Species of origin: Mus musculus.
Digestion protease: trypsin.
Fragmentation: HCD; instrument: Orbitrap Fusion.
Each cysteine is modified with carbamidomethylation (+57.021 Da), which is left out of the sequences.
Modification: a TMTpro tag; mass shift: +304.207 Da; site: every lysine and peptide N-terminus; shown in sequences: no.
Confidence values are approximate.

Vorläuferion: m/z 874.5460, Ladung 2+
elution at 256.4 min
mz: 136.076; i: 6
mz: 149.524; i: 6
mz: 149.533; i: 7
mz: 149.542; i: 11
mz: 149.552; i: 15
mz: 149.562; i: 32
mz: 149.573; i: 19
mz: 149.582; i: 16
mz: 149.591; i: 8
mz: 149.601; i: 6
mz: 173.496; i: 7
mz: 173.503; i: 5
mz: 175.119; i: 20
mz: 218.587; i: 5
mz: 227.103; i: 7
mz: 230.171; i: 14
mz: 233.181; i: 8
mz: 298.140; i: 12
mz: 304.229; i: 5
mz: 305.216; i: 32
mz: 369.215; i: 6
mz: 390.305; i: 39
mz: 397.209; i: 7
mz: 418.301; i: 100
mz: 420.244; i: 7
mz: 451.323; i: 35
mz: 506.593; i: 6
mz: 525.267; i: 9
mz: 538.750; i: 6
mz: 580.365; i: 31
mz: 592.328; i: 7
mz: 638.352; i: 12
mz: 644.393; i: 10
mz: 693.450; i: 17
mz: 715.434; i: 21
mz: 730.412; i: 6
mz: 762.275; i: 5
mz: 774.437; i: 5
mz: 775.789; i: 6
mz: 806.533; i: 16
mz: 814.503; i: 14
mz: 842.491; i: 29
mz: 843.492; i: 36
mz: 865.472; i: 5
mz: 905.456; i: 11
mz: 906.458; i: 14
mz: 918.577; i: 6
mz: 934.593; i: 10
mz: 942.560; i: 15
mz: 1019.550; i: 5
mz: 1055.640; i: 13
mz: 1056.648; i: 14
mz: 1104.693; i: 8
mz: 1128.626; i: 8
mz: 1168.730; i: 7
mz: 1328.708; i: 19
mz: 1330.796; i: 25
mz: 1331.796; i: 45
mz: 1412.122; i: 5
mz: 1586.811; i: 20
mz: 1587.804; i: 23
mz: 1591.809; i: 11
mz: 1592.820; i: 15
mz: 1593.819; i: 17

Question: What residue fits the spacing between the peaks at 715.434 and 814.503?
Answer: The two peaks differ by 99.069; this matches valine (V), residue mass 99.068.

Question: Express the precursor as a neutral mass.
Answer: 1747.077 Da [(m/z − 1.00728) × 2].

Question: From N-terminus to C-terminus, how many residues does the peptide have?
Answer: The peptide is 10 residues long.

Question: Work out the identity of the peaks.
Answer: 451.323 y1 | 580.365 y2 | 693.450 y3 | 806.533 y4 | 934.593 y5 | 1104.693 y7 | 1330.796 y9 | 418.301 b1 | 644.393 b3 | 715.434 b4 | 814.503 b5 | 942.560 b6 | 1055.640 b7 | 1168.730 b8 | 390.305 a1 | 298.140 internal PEA | 397.209 internal PEAV | 525.267 internal PEAVQ | 638.352 internal PEAVQL | 305.216 whole tag | 1056.648 b7 iso1

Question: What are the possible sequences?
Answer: {"LPEAVQLIEK": "99%"}

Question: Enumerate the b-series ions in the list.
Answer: b1, b3, b4, b5, b6, b7 and b8.